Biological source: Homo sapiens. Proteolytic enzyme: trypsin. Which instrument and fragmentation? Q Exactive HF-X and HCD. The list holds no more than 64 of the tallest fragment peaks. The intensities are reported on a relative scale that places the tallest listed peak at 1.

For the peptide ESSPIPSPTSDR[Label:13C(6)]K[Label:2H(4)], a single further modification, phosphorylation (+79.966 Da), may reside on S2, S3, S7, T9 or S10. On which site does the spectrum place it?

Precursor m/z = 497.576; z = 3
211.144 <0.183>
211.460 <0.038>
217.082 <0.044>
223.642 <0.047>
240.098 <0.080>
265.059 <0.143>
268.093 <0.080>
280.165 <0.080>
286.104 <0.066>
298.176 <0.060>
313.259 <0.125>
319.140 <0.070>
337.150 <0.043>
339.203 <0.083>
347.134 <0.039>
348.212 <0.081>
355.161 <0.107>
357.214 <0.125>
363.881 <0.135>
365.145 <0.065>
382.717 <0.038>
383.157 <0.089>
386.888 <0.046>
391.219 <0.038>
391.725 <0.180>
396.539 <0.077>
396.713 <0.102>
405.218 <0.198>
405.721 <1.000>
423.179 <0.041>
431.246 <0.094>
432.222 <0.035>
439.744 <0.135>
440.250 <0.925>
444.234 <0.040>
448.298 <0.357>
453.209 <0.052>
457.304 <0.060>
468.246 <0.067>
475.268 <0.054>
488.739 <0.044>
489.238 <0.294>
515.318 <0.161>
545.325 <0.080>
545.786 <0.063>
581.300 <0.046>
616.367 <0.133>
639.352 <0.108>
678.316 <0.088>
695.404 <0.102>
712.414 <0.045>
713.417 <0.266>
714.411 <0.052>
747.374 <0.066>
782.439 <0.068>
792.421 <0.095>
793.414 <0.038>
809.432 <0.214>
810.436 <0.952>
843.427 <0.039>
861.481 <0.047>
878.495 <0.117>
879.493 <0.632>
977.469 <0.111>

The position is S7, as in ESSPIPS[Phospho]PTSDR[Label:13C(6)]K[Label:2H(4)]. ion(s): y(6)++ at 357.214, y(5) at 616.367 and y(6) at 713.417 | fits: S7 | does not fit: T9. Compatible with y(4) at 515.318, y(5) at 616.367 and y(6) at 713.417: S7. Not compatible: S10. A fit to y(8)++ at 489.238, y(9)++ at 545.786 and y(8) at 977.469 is obtained with S7 and not with S3.

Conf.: very high, 99%
Identified fragments: 217.08 b(2); 280.17 int. SPI-H2O; 286.10 b(3)-H2O; 298.18 int. SPI; 313.26 y(2); 357.21 y(6)++; 383.16 b(4)-H2O; 391.73 y(7)-H3PO4++; 396.54 y(10)+++; 440.25 y(8)-H3PO4++; 489.24 y(8)++; 515.32 y(4); 545.79 y(9)++; 616.37 y(5); 695.40 y(6)-H2O; 713.42 y(6); 782.44 y(7)-H3PO4; 879.49 y(8)-H3PO4; 977.47 y(8)